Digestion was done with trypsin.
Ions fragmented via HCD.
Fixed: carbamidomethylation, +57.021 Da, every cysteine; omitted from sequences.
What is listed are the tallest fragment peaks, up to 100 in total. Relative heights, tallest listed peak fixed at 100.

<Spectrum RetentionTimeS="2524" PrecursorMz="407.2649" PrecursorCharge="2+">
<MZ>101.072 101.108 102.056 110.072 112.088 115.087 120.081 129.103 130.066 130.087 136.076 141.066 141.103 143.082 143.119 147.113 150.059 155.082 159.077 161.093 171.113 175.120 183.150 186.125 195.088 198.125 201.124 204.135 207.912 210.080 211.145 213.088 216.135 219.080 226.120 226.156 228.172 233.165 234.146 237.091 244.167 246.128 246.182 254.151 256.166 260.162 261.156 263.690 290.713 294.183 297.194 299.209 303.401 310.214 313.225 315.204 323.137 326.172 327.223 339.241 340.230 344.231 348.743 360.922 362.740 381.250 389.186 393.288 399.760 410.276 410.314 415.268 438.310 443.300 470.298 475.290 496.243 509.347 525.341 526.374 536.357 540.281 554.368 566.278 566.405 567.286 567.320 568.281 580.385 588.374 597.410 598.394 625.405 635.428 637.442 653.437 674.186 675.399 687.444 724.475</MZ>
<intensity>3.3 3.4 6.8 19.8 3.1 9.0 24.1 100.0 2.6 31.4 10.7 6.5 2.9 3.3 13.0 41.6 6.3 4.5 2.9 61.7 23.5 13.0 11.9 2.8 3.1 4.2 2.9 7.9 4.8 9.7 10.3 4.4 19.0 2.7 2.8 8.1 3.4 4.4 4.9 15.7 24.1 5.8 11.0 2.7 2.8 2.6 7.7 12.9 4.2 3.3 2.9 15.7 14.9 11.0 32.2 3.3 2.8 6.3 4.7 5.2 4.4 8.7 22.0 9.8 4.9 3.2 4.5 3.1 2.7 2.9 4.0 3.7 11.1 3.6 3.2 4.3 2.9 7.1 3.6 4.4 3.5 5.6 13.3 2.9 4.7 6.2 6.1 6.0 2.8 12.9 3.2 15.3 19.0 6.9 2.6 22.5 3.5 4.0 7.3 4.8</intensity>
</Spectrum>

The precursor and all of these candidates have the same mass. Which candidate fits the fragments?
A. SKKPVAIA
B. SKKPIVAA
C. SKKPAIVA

SKKPIVAA (B).

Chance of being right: 0.90
Annotation: Imm-K at 101.11, y(2)-H2O at 143.08, y(2) at 161.09, b(2)-H2O at 198.13, b(2) at 216.14, y(3) at 260.16, b(6)²⁺ at 327.22, b(3) at 344.23, b(7)²⁺ at 362.74, y(5) at 470.30, a(5) at 526.37, b(5)-H2O at 536.36, b(5) at 554.37, y(6) at 598.39, b(6)-H2O at 635.43, b(6) at 653.44, b(7) at 724.48